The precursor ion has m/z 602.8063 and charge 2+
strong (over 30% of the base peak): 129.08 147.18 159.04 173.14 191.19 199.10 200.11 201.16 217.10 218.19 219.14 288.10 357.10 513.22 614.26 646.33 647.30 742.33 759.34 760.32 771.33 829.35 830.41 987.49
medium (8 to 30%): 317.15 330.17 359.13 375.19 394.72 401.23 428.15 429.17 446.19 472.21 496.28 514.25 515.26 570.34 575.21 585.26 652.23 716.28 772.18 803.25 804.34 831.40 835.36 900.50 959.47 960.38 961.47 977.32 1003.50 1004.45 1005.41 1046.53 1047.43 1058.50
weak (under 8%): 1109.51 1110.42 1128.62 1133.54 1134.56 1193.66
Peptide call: ASSEAIAEEVAK
Conf.: 99%
Modified residues: none | Explained intensity: 43% | Order taken from the database: A5-I6
Peak identities:
  129.08 y1-H2O
  147.18 y1
  159.04 b2
  200.11 y2-H2O
  317.15 y3
  357.10 b4-H2O
  375.19 b4
  428.15 b5-H2O
  429.17 y4-NH3 or b5-NH3
  446.19 b5 or y4
  575.21 y5
  646.33 y6
  647.30 y6 13C
  759.34 y7 or b8
  830.41 y8
  831.40 y8 13C
  959.47 y9
  987.49 b10
  1046.53 y10
  1047.43 y10 13C
  1058.50 b11
  1133.54 y11
  1134.56 y11 13C

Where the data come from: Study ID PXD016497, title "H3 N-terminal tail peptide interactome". Species: Xenopus laevis. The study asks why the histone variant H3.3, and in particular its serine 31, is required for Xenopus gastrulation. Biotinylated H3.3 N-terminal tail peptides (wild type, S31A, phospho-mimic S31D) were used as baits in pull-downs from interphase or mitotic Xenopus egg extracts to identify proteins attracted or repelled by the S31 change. Sample conditions: material: egg extract; extract: biotinylated H3.3 N-terminal tail peptide pull-down, streptavidin beads. Proteolytic enzyme: trypsin. Spectra were recorded on Orbitrap Fusion using HCD fragmentation. Fragment m/z values are accurate only to about 0.5.